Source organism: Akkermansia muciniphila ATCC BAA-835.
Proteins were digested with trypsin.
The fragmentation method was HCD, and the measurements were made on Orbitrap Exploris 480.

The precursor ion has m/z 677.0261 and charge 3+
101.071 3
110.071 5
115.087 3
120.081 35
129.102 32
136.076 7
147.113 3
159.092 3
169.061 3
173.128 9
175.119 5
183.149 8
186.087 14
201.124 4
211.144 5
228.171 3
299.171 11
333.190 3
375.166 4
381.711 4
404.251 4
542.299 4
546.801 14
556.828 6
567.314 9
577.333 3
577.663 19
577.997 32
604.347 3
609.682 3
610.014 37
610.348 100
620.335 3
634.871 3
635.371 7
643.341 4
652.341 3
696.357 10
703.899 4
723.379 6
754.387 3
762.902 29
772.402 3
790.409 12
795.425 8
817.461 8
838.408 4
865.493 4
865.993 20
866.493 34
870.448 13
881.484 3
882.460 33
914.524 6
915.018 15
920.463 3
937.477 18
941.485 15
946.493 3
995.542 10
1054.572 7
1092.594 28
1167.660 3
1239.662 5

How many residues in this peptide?
Length: 17 residues.

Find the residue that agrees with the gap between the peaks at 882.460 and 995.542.
The spacing comes out at 113.082. That corresponds to leucine or isoleucine (L/I), residue mass 113.084.

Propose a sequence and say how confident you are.
VKEGQTFFPLSVEYKEK (99%)

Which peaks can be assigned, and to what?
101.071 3 imm Q
110.071 5 unknown
115.087 3 unknown
120.081 35 imm F
129.102 32 y1-H2O
136.076 7 imm Y
147.113 3 y1
159.092 3 unknown
169.061 3 unknown
173.128 9 unknown
175.119 5 unknown
183.149 8 unknown
186.087 14 unknown
201.124 4 unknown
211.144 5 b2-NH3
228.171 3 b2
299.171 11 unknown
333.190 3 unknown
375.166 4 unknown
381.711 4 unknown
404.251 4 y3
542.299 4 unknown
546.801 14 y9++
556.828 6 unknown
567.314 9 y4
577.333 3 unknown
577.663 19 unknown
577.997 32 unknown
604.347 3 unknown
609.682 3 unknown
610.014 37 unknown
610.348 100 unknown
620.335 3 y10++
634.871 3 unknown
635.371 7 unknown
643.341 4 b6
652.341 3 unknown
696.357 10 y5
703.899 4 unknown
723.379 6 unknown
754.387 3 unknown
762.902 29 unknown
772.402 3 b7-H2O
790.409 12 b7
795.425 8 y6
817.461 8 unknown
838.408 4 unknown
865.493 4 unknown
865.993 20 unknown
866.493 34 unknown
870.448 13 unknown
881.484 3 unknown
882.460 33 y7
914.524 6 unknown
915.018 15 unknown
920.463 3 unknown
937.477 18 b8
941.485 15 unknown
946.493 3 unknown
995.542 10 y8
1054.572 7 unknown
1092.594 28 y9
1167.660 3 unknown
1239.662 5 y10